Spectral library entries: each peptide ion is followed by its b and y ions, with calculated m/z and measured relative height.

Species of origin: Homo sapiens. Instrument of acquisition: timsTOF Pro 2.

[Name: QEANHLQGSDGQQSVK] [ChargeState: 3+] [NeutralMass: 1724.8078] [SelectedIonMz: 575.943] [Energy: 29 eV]
           #      peak_mz       height   assignment
           1      905.432           61          y9+
           2      848.411           39          y8+
           3      734.861          100        y14++
           4      693.331           30          b6+
           5      646.352           66          y6+
           6      569.250           33        b11++
END

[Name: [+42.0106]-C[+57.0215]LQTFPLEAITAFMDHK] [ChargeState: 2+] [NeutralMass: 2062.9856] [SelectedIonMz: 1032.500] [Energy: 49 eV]
           #      peak_mz       height   assignment
           1     1316.656           47         b11+
           2     1215.608           84         b10+
           3     1033.514           71          y9+
           4     1031.487           40          b8+
           5      902.444           91          b7+
           6      692.307           81          b5+
           7      444.191           77          b3+
           8      399.199          100          y3+
           9      284.172           65          y2+
END

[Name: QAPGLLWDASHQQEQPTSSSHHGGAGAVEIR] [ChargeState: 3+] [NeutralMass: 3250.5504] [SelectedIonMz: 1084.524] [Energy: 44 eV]
           #      peak_mz       height   assignment
           1      966.512           51         y10+
           2      766.425           48          b7+
           3      715.410           72          y7+
           4      644.373           36          y6+
           5      595.805          100        y12++
           6      467.261           75          b5+
END

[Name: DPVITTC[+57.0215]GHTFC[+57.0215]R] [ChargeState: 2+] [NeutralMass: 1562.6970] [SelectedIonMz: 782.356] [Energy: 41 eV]
           #      peak_mz       height   assignment
           1     1351.625           57         y11+
           2     1252.556           33         y10+
           3     1139.472           32          y9+
           4     1038.424           20          y8+
           5      981.446           44          b9+
           6      937.377           58          y7+
           7      777.346           46          y6+
           8      627.335           39          b6+
           9      583.266           59          y4+
          10      526.287          100          b5+
          11      425.239           41          b4+
          12      312.155           67          b3+
END

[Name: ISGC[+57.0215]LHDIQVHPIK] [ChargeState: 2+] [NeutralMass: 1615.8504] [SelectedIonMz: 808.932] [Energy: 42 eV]
           #      peak_mz       height   assignment
           1     1024.488           20          b9+
           2      949.547          100          y8+
           3      896.429           41          b8+
           4      834.520           43          y7+
           5      357.250           37          y3+
END

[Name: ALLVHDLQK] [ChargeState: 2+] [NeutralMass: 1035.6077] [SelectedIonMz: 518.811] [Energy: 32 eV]
           #      peak_mz       height   assignment
           1      965.578           43          y8+
           2      890.509           24          b8+
           3      852.494           28          y7+
           4      762.451           26          b7+
           5      739.410           70          y6+
           6      649.367           59          b6+
           7      640.341          100          y5+
           8      534.340           29          b5+
           9      503.282           80          y4+
          10      388.255           59          y3+
          11      298.213           45          b3+
END

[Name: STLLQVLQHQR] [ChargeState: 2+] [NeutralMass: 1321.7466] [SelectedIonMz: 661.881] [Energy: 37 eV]
           #      peak_mz       height   assignment
           1     1021.590           23          y8+
           2      908.506           59          y7+
           3      780.448          100          y6+
           4      681.379           79          y5+
           5      642.382           28          b6+
           6      568.295           63          y4+
           7      543.314           31          b5+
           8      440.236           63          y3+
           9      415.255           38          b4+
          10      303.178           28          y2+
          11      302.171           60          b3+
END

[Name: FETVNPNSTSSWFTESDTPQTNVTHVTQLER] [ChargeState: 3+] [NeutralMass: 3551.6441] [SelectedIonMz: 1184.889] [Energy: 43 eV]
           #      peak_mz       height   assignment
           1     1522.797           48         y13+
           2     1282.107           30        y22++
           3     1238.591           44        y21++
           4     1102.035           72        y19++
           5      990.453           54          b9+
           6      802.373           51          b7+
           7      591.277           50          b5+
           8      545.304          100          y4+
END

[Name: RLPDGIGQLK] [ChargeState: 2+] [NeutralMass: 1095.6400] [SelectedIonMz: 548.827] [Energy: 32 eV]
           #      peak_mz       height   assignment
           1      950.542           56          b9+
           2      940.546           48          y9+
           3      837.458           22          b8+
           4      827.462            7          y8+
           5      730.409           44          y7+
           6      709.399          100          b7+
           7      652.378           80          b6+
           8      615.382           49          y6+
           9      539.294           39          b5+
          10      482.272          100          b4+
          11      445.277           36          y4+
          12      388.255           48          y3+
          13      270.192           65          b2+
END

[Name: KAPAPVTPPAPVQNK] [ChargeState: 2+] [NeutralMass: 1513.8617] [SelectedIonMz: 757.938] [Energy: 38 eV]
           #      peak_mz       height   assignment
           1     1218.684           29         y12+
           2     1147.647           33         y11+
           3      951.526            8          y9+
           4      930.541           22         b10+
           5      859.504           29          b9+
           6      850.478           33          y8+
           7      762.451           19          b8+
           8      753.425           19          y7+
           9      665.398          100          b7+
          10      656.373           34          y6+
          11      585.336           21          y5+
          12      465.282           20          b5+
END

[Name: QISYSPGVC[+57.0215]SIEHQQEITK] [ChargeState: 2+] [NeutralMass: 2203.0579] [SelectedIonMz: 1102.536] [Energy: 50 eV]
           #      peak_mz       height   assignment
           1     1528.742           46         y13+
           2     1458.668           25         b13+
           3     1372.653           79         y11+
           4     1012.506           79          y8+
           5      746.404           47          y6+
           6      579.277          100          b5+
           7      492.245           79          b4+
END

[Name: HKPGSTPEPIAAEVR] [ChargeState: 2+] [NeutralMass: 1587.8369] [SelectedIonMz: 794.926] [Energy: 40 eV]
           #      peak_mz       height   assignment
           1     1323.690           48         y13+
           2     1226.638           50         y12+
           3     1082.584           58         y10+
           4      981.536           46          y9+
           5      755.441           69          y7+
           6      266.161          100          b2+
END

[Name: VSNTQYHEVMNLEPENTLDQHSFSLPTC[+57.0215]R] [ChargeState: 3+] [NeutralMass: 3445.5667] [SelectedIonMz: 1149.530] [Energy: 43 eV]
           #      peak_mz       height   assignment
           1     1459.166           57        y24++
           2     1416.658            5         b12+
           3     1240.561           34        b21++
           4     1232.584           34         y10+
           5     1058.490           21          b9+
           6      959.422           41          b8+
           7      951.444          100        y16++
           8      733.366           52          y6+
           9      693.320           36          b6+
          10      652.290           74        b11++
          11      646.334           44          y5+
          12      533.250           34          y4+
          13      530.257           37          b5+
END

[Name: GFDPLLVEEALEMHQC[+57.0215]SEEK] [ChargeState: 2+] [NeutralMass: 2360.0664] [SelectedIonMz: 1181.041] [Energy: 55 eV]
           #      peak_mz       height   assignment
           1     1184.620           70         b11+
           2      917.378           49          y7+
           3      871.456           48          b8+
           4      643.345           88          b6+
           5      530.261          100          b5+
END